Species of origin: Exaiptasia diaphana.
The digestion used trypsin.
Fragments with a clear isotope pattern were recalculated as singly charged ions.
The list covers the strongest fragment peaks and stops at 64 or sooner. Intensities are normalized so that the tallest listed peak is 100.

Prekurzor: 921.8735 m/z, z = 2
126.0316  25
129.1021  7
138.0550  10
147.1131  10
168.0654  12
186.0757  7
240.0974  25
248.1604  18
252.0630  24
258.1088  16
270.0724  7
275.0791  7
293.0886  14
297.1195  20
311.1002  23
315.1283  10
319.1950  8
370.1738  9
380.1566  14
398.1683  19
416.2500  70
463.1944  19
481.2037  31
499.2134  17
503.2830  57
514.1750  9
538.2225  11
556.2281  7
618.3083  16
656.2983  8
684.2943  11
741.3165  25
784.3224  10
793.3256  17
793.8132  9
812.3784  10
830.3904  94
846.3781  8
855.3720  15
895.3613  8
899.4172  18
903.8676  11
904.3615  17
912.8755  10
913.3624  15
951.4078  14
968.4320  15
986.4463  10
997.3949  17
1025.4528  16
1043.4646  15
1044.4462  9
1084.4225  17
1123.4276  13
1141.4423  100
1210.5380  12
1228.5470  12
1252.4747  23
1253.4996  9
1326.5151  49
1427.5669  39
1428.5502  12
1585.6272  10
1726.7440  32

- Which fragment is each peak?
  129.1021,y1-H2O
147.1131,y1
240.0974,b2-H2O
248.1604,y2
258.1088,b2
297.1195,b3-H2O
315.1283,b3
319.1950,y3
398.1683,b4-H2O
416.2500,y4
503.2830,y5
556.2281,b6-H2O
618.3083,y6
684.2943,b7-H2O
741.3165,b8-H2O
784.3224,y16-H2O(2+)
793.3256,y16(2+)
812.3784,y8-H2O
830.3904,y8
899.4172,y9-H3PO4
912.8755,precursor-H2O(2+)
913.3624,precursor-NH3(2+)
986.4463,y10-H3PO4
997.3949,y9
1043.4646,y11-H3PO4
1084.4225,y10
1123.4276,y11-H2O
1141.4423,y11
1228.5470,y13-H3PO4
1252.4747,y12-NH3
1326.5151,y13
1427.5669,y14
1428.5502,y14 M+1
1585.6272,y16

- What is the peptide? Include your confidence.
  - EQGTTGQGSS(+79.97)PDDSPATK [98%]